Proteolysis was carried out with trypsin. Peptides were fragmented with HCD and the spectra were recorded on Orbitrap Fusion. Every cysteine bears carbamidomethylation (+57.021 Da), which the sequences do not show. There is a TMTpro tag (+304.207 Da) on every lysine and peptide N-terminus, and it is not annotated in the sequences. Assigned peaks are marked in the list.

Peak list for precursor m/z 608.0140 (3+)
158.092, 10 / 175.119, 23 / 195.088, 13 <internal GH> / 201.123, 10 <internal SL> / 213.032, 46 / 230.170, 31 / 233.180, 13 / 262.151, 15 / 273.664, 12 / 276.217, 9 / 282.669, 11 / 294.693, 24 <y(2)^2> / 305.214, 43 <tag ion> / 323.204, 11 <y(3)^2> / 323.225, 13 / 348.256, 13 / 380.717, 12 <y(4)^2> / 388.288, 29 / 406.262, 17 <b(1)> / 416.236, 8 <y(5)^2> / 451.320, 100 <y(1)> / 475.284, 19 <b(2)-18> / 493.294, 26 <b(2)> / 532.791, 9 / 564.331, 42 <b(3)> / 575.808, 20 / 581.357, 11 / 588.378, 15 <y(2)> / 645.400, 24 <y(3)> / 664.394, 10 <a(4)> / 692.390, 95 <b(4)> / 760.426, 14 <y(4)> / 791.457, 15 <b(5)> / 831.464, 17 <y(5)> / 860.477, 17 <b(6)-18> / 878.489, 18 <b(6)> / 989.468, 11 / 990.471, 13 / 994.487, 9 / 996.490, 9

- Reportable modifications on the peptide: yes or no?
  No, nothing to report.

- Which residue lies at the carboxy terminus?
  K, lysine.

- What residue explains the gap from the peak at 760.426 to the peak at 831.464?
  Observed 71.038, residue mass 71.037, matched to alanine (A).

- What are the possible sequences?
  TSAQVSLADGHK (99%)